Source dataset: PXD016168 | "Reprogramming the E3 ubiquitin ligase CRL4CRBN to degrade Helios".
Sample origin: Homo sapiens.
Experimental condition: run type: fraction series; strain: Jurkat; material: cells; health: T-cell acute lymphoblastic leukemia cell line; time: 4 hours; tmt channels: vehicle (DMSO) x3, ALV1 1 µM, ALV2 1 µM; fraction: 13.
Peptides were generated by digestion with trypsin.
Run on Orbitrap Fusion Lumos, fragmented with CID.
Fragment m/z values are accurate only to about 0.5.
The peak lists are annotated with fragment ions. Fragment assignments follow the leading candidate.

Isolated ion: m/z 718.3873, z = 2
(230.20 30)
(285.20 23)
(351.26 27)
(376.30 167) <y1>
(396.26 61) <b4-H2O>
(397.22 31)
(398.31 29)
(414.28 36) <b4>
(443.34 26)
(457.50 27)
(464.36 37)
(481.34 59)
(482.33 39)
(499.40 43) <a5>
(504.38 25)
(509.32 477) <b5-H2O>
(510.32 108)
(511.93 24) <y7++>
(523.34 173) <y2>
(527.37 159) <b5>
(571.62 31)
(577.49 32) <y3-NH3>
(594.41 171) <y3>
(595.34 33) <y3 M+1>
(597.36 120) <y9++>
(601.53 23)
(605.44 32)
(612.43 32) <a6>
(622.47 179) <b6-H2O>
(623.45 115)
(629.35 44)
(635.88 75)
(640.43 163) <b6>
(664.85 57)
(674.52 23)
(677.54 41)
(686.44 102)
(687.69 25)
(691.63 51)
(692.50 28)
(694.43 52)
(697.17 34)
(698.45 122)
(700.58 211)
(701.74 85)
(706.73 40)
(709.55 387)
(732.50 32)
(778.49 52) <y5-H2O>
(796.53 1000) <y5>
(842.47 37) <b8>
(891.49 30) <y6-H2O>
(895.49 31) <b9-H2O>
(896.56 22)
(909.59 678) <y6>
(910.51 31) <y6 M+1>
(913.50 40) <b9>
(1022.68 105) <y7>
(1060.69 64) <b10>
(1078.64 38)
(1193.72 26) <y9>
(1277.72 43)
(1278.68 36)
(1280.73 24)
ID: EIGNIISDAM(ox)K(tmt)
Probability: 0.99
Other candidates: none found
Molecular formula: C58[13C]4H107N14[15N]O21S | Monoisotopic mass: 1434.7591 Da | Bonds covered: 7 of 10 | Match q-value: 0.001 | Taxon: Homo sapiens | Measured neutral mass: 1434.760 Da | Residues the ladder does not order: E1-I2, G3-N4, S7-D8